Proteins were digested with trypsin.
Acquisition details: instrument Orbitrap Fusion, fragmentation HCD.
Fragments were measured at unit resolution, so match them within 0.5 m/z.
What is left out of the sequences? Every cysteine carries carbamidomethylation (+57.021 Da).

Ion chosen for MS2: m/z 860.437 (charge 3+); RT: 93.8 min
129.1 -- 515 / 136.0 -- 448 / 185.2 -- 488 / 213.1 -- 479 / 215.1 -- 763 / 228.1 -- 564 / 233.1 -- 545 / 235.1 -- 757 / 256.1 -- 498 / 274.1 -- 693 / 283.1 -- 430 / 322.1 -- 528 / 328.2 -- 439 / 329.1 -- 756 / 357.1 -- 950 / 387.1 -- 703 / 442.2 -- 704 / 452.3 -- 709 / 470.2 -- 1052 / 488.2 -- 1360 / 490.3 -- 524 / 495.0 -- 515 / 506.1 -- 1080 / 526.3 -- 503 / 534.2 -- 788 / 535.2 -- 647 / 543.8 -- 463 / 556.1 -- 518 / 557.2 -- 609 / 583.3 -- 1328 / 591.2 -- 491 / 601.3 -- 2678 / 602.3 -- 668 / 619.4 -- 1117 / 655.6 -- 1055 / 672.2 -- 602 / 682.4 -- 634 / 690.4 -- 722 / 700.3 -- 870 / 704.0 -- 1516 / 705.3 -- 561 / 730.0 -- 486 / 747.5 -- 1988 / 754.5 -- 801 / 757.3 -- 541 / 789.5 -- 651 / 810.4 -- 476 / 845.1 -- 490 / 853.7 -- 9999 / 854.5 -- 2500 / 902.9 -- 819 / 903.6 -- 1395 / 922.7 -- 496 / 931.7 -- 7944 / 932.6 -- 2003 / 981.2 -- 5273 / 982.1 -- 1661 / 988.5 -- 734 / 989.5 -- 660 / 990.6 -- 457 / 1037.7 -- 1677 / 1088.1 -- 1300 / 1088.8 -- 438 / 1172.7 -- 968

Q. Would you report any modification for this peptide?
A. Nope.

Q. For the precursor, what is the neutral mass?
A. The expression (m/z − 1.00728) × 3 evaluates to 2578.289 Da.

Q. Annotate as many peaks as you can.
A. 256.1 is b3-H2O | 274.1 is b3 | 322.1 is y2 | 387.1 is b4-H2O | 488.2 is b5-H2O | 506.1 is b5 | 534.2 is y4 | 601.3 is b6-H2O | 602.3 is b6-H2O 13C | 619.4 is b6 | 655.6 is y12 2+ | 700.3 is b7-H2O | 704.0 is y13 2+ | 747.5 is y14 2+ | 757.3 is b8-H2O | 853.7 is y16 2+ | 902.9 is y17 2+ | 931.7 is y18 2+ | 981.2 is y19 2+ | 988.5 is y9 | 1037.7 is y20 2+ | 1088.1 is y21 2+ | 1172.7 is y11

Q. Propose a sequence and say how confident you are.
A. DGTMTLVGVPDSPHPSPSVGNLVFR (prob. 0.99)